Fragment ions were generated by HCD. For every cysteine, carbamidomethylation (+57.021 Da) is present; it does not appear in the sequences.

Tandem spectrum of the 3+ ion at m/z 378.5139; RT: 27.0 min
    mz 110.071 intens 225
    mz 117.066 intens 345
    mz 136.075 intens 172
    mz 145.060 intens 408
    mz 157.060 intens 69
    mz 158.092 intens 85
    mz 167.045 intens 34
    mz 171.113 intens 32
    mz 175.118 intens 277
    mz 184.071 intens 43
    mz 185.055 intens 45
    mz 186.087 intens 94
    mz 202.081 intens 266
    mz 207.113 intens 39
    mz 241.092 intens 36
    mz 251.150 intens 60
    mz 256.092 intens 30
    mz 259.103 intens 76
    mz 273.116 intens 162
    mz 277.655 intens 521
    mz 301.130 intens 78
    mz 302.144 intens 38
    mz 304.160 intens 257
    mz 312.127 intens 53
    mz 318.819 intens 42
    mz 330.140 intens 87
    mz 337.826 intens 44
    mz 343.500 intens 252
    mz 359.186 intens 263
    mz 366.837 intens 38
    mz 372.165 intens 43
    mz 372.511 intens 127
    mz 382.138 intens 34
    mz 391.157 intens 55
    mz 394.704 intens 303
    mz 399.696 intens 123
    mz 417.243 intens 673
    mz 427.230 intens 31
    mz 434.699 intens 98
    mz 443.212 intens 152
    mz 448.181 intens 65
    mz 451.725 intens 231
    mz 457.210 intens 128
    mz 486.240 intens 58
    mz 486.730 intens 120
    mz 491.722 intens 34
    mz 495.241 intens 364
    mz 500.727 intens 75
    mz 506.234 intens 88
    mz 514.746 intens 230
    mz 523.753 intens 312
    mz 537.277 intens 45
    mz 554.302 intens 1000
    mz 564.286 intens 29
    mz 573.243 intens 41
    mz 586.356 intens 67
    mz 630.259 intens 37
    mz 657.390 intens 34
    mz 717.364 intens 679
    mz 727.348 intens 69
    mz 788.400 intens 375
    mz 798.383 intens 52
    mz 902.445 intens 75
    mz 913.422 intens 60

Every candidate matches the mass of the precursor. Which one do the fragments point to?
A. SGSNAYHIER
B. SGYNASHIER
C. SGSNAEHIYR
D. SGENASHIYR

Answer: A
Matched b and y ion counts: 14 for A, 8 for B, 10 for C and 4 for D.

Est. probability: 99%
Ion assignments: 110.071 -> imm H, 117.066 -> a2, 136.075 -> imm Y, 145.060 -> b2, 158.092 -> y1-NH3, 175.118 -> y1, 184.071 -> internal SN-H2O, 186.087 -> internal NA, 202.081 -> internal SN, 241.092 -> internal GSN-H2O, 251.150 -> internal HI, 259.103 -> internal GSN, 273.116 -> internal SNA, 277.655 -> y4^2, 301.130 -> internal YH, 304.160 -> y2, 330.140 -> internal GSNA, 359.186 -> y5^2, 372.165 -> internal AYH, 372.511 -> precursor-H2O^3, 394.704 -> y6^2, 417.243 -> y3, 443.212 -> y7-NH3^2, 451.725 -> y7^2, 486.240 -> y8-H2O^2, 486.730 -> y8-NH3^2, 495.241 -> y8^2, 514.746 -> y9-H2O^2, 523.753 -> y9^2, 537.277 -> y4-NH3, 554.302 -> y4, 717.364 -> y5, 788.400 -> y6, 902.445 -> y7